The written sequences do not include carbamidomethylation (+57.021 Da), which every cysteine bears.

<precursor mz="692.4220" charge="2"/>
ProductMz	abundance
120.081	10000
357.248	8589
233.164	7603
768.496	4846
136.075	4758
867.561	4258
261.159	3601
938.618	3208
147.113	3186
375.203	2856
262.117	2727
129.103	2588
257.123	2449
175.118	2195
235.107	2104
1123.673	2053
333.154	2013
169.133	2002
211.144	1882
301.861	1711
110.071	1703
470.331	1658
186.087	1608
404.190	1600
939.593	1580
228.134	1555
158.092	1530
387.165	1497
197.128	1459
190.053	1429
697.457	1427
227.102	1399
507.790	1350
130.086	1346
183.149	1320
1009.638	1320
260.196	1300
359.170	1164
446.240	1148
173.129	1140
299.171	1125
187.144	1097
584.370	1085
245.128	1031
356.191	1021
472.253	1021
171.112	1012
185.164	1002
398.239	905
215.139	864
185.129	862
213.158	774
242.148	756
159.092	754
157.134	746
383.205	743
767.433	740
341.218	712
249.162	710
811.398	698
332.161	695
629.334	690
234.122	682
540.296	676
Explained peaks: 147.113 is y1; 260.196 is y2; 357.248 is y3; 470.331 is y4; 584.370 is y5; 697.457 is y6; 768.496 is y7; 867.561 is y8; 1009.638 is y10; 1123.673 is y11; 261.159 is b2; 375.203 is b3; 446.240 is b4; 129.103 is y1-H2O; 130.086 is y1-NH3; 233.164 is a2; 157.134 is int. AL-CO; 158.092 is int. NA-CO; 171.112 is int. AV; 183.149 is int. LP-CO; 185.129 is int. AL; 186.087 is int. NA; 211.144 is int. LP; 228.134 is int. LN; 234.122 is int. FN-CO; 242.148 is int. AAV; 257.123 is int. NAA; 262.117 is int. FN; 299.171 is int. ALN; 333.154 is int. FNA; 341.218 is int. LNL; 356.191 is int. NAAV; 398.239 is int. VALN; 404.190 is int. FNAA; 120.081 is immonium F
Top hit: IFNAAVALNLPLK, 0.99
Modifications: none; Chemical formula: C66H110N16O16; Error: +0.6 ppm; Backbone bonds with an ion: 11 of 12; Order not shown by the fragments: I1-F2

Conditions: The proteins underwent trypsin digestion. Fragmentation was carried out by HCD, with Q Exactive as the instrument.